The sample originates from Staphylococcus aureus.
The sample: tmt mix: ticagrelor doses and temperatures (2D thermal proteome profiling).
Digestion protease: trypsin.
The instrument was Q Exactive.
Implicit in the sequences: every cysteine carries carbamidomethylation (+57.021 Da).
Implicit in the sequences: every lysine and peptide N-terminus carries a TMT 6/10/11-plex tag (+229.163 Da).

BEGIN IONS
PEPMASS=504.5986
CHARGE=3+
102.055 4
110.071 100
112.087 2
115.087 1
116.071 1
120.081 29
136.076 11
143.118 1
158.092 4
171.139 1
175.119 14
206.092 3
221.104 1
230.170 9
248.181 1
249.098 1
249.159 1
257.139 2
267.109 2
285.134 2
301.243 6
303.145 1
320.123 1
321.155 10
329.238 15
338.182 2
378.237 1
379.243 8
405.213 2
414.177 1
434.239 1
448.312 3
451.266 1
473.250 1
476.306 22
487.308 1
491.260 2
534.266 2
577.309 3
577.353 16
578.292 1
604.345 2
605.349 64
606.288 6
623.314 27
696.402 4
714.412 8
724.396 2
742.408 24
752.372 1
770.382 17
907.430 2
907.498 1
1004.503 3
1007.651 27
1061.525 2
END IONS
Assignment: VFEHFN[Deamidated]GLYR [0.99]
Modifications: deamidation on N6; Error: -2.1 ppm; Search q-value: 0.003; Measured neutral mass: 1510.774 Da; Order not shown by the fragments: none
Identified fragments:
* 110.071 = Imm-H
* 605.349 = b3
* 120.081 = Imm-F
* 623.314 = y5
* 742.408 = b4
* 476.306 = b2
* 770.382 = y6
* 577.353 = a3
* 329.238 = b1
* 175.119 = y1
* 136.076 = Imm-Y
* 321.155 = y2-NH3
* 230.170 = cleaved tag
* 714.412 = a4
* 301.243 = a1
* 606.288 = y5-NH3
* 102.055 = Imm-E
* 158.092 = y1-NH3
* 448.312 = a2
* 1004.503 = b6
* 491.260 = y4-NH3
* 1061.525 = b7
* 338.182 = y2
* 724.396 = b4-H2O
* 285.134 = internal HF
* 267.109 = internal EH
* 257.139 = internal HF-CO
* 112.087 = Imm-R-NH3
* 414.177 = internal FEH
* 249.098 = internal EH-H2O
* 320.123 = internal FN[Deamidated]G
* 451.266 = y3
* 434.239 = y3-NH3